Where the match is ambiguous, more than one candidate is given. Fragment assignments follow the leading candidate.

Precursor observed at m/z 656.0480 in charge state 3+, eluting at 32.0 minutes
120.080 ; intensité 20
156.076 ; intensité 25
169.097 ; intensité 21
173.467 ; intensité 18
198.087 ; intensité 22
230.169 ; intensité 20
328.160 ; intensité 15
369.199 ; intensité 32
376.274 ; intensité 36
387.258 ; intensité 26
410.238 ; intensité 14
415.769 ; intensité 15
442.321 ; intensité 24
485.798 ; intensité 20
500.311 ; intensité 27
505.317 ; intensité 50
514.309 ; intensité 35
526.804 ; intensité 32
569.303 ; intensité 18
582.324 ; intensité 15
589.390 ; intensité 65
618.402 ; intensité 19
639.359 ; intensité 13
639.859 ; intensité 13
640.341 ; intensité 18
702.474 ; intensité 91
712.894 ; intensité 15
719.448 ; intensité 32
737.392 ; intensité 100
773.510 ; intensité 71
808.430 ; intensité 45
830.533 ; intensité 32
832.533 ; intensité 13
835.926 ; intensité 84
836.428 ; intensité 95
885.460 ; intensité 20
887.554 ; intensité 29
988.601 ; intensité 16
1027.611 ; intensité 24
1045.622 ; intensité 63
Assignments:
156.08 y1
328.16 y3
569.30 y5
640.34 y6
737.39 y7
369.20 y7^2
808.43 y8
442.32 b2
589.39 b3
702.47 b4
773.51 b5
830.53 b6
887.55 b7
988.60 b8
1045.62 b9
1027.61 b9-18
169.10 int(AP)
410.24 int(PAIQ)
582.32 int(PAIQTA)
120.08 immonium F
230.17 tag ion
Proposed peptides:
* [TMT6plex]-IVFLAGGTGIAPAIQTAH - 99%
PTMs: a TMT 6/10/11-plex tag on the N-terminus
Theoretical neutral mass: 1965.1250 Da
Precursor mass error: -1.5 ppm
Explained intensity: 56%
Bond coverage: 14 of 17
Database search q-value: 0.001
Protein match: FAD-binding FR-type domain-containing protein (CTHT_0067640, G0SGU8)
Residues whose order the peaks leave open: I1-V2, I14-Q15, T16-A17

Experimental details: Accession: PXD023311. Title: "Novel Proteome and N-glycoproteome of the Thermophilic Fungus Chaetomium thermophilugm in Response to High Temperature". The sample under study is from Thermochaetoides thermophila. The sample was digested using trypsin. Instrument used: Q Exactive Plus. Fragmentation used: HCD.